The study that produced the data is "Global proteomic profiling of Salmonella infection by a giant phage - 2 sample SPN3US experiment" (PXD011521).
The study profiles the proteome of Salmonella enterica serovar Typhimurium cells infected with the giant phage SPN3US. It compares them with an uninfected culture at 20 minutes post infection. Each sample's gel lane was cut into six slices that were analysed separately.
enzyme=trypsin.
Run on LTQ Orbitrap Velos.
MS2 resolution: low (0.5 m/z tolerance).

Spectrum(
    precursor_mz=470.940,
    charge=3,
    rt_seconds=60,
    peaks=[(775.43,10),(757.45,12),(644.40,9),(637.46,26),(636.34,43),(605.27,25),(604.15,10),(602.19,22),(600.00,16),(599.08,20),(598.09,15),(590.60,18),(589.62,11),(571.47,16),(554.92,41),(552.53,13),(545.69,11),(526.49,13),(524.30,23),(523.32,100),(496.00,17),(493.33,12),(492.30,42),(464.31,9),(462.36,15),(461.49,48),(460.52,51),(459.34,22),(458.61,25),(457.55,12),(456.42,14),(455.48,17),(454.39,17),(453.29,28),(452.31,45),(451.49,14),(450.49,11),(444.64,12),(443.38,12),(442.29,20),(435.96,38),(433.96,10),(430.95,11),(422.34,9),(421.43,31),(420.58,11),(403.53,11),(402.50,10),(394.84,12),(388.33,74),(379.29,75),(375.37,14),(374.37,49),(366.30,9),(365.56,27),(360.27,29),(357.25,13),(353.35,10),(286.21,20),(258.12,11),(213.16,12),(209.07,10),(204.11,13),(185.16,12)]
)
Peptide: HAVIALT(-h2o)SIYGVGK
Confidence: 50%
Lower-ranked matches: HAVIALTS(-h2o)IYGVGK, probability 40%
Observed mass: 1409.798 Da
Peak labels (best match): [(204.11, "y2"), (209.07, "b2"), (286.21, "y3-NH3"), (360.27, "y4"), (379.29, "b8-H2O++"), (388.33, "b8++"), (435.96, "b9-H2O++"), (460.52, "y9++"), (492.30, "b5"), (493.33, "b5 iso1"), (496.00, "y10++"), (523.32, "y5"), (524.30, "y5 iso1"), (526.49, "b10++"), (552.53, "y11++"), (554.92, "b11++"), (636.34, "y6"), (757.45, "b8-H2O"), (775.43, "b8")]